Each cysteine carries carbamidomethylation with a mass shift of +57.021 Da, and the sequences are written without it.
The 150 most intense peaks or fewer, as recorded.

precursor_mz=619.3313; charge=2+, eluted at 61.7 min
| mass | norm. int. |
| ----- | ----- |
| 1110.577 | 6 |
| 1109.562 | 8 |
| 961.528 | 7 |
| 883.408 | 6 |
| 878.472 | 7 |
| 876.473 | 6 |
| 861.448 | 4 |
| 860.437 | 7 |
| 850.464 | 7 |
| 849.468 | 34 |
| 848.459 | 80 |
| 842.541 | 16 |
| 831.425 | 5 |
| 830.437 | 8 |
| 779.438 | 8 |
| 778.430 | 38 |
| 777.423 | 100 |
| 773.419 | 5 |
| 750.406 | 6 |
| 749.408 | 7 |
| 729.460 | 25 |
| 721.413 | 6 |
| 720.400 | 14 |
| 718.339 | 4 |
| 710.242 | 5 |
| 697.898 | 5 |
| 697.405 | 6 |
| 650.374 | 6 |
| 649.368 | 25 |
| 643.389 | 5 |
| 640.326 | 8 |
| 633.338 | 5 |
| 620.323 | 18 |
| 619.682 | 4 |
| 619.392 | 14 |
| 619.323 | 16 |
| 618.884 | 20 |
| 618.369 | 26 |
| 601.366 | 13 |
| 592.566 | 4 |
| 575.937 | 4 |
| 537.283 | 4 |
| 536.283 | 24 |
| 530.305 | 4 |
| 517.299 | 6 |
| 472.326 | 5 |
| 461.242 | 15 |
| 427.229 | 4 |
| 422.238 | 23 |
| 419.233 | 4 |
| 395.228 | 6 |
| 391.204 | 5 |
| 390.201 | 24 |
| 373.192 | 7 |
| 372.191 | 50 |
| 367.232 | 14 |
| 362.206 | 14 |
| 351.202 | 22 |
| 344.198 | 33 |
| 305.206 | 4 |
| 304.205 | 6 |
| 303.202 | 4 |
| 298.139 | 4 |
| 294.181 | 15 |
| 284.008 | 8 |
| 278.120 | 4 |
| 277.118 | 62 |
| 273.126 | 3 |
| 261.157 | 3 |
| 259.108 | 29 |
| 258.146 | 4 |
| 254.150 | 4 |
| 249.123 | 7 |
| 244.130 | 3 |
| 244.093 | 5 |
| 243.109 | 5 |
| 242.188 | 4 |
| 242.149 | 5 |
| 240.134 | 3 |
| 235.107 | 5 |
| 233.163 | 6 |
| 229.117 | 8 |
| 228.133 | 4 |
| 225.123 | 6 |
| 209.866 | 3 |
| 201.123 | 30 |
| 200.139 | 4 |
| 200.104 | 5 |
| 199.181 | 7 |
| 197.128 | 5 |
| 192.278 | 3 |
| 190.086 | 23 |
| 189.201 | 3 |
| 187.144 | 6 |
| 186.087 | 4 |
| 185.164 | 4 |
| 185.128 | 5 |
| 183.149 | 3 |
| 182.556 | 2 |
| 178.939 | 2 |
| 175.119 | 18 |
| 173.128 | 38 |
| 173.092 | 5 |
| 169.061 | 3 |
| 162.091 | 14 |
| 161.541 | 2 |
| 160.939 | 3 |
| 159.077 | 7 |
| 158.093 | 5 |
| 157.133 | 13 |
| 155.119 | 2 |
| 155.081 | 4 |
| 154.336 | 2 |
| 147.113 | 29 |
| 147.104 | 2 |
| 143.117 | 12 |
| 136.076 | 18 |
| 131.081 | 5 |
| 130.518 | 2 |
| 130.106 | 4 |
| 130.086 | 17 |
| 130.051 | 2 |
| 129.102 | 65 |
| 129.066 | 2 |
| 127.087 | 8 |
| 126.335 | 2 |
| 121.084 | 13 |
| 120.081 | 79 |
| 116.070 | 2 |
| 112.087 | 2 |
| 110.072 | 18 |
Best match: [+42.0106]-FSLAGALNAGFK
Reliability: 0.99
PTMs: acetylation on the N-terminus
Calculated monoisotopic mass: 1236.6503 Da
Bond coverage: 11 of 11
Protein match: Glial fibrillary acidic protein (GFAP, P14136)
Position in protein: 52-63
Species: Homo sapiens
Residues whose order the peaks leave open: none
What each peak is: 147.113 y1; 294.181 y2; 351.202 y3; 422.238 y4; 536.283 y5; 649.368 y6; 720.400 y7; 777.423 y8; 848.459 y9; 190.086 b1; 277.118 b2; 390.201 b3; 461.242 b4; 129.102 y1-H2O; 130.086 y1-NH3; 831.425 y9-NH3; 259.108 b2-H2O; 372.191 b3-H2O; 162.091 a1; 249.123 a2; 362.206 a3; 129.066 int. AG; 157.133 int. LA-CO; 158.093 int. NA-CO; 173.128 int. SL-CO; 185.128 int. LA; 186.087 int. NA; 200.104 int. AGA; 200.139 int. LN-CO; 201.123 int. SL; 228.133 int. LN; 242.149 int. LAG; 243.109 int. NAG; 120.081 imm. F; 121.084 imm. F 13C; 130.106 y1-H2O 13C; 278.120 b2 13C; 373.192 b3-H2O 13C; 391.204 b3 13C; 537.283 y5 13C; 650.374 y6 13C; 778.430 y8 13C; 779.438 y8 13C2; 849.468 y9 13C; 850.464 y9 13C2

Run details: The sample was sourced from Homo sapiens. The data were collected using HCD fragmentation.